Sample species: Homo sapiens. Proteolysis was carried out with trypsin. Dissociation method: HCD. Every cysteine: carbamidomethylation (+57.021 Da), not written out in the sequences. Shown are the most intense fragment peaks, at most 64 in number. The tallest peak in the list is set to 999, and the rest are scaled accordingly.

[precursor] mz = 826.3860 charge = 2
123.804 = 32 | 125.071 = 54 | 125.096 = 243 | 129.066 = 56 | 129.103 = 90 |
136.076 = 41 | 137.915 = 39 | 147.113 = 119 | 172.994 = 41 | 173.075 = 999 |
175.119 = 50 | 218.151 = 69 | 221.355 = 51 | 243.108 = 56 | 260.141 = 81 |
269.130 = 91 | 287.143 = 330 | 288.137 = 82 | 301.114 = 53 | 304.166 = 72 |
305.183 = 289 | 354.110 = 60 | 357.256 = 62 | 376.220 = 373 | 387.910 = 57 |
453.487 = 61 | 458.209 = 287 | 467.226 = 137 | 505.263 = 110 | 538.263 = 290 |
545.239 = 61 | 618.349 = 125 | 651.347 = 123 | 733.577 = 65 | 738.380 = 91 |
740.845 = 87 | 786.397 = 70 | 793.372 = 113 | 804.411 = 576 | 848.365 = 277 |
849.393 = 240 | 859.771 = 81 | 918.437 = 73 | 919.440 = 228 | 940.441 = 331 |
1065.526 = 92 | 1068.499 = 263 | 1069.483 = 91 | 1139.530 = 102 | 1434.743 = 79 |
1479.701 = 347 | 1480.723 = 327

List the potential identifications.
(+42.01)-MLGDQFNGELEASAK
Reliability: 0.99

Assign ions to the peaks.
ion	m/z
y1-H2O	129.103
y1	147.113
y2	218.151
b2-H2O	269.130
b2	287.143
int(GDQ)	301.114
y3	305.183
y4	376.220
y5	505.263
y6	618.349
y8-H2O	786.397
y8	804.411
b7	848.365
y10	1065.526

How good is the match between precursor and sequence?
The deviation from the calculated m/z of 826.3852 is +0.9 ppm.

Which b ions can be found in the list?
b2 and b7.

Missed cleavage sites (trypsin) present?
The peptide contains none.

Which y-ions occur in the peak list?
y1, y2, y3, y4, y5, y6, y8 and y10.